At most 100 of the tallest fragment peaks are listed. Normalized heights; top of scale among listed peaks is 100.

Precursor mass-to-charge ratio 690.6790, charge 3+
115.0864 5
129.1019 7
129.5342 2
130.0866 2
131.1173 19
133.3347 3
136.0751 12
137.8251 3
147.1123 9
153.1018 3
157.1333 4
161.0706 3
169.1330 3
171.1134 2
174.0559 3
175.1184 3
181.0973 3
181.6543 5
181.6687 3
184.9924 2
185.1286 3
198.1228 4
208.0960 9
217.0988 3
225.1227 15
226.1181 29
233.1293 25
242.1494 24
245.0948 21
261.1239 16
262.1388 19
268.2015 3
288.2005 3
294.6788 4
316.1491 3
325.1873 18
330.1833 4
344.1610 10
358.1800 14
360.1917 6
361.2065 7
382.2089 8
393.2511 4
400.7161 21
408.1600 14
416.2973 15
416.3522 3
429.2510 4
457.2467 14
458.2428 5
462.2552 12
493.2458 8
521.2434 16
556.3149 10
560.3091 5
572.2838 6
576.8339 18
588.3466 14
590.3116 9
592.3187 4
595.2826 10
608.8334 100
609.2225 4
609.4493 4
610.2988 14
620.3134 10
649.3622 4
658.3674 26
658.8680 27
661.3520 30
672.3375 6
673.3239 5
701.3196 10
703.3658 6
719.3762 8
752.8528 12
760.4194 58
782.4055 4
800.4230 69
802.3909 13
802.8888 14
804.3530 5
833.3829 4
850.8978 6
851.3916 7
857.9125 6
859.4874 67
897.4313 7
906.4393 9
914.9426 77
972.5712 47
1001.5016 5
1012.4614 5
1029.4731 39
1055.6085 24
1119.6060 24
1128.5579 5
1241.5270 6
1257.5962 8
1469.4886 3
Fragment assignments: y1-H2O (129.1019), y1-NH3 (130.0866), y1 (147.1123), b2-NH3 (225.1227), b2 (242.1494), y5^2 (294.6788), internal-PQV (325.1873), internal-PQVG (382.2089), y7^2 (400.7161), y3 (416.2973), internal-PQVGW(kyn) (572.2838), y5 (588.3466), y16^3 (610.2988), internal-PQVGW(kyn)E (701.3196), y6 (703.3658), y13^2 (752.8528), y7 (800.4230), y14^2 (802.3909), y14^2+i (802.8888), y16^2 (914.9426), y9-NH3 (1012.4614), y10 (1128.5579), y11 (1257.5962)
Best hit: LQPQVGW(kyn)EVNDPDGDLRK
Estimated confidence: 85%
Elemental formula: C89H140N26O31; Monoisotopic mass: 2069.0178 Da; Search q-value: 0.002; Taxon: Mycobacterium tuberculosis; Observed mass: 2069.015 Da; Order not shown by the fragments: L1-Q2, P3-Q4, G6-W7, V9-D11, G14-D15, L16-R17

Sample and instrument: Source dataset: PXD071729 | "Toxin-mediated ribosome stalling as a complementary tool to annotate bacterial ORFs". Biological source: Mycobacterium tuberculosis H37Rv. Proteins were cut into peptides with trypsin. Analysis was carried out on Orbitrap Eclipse.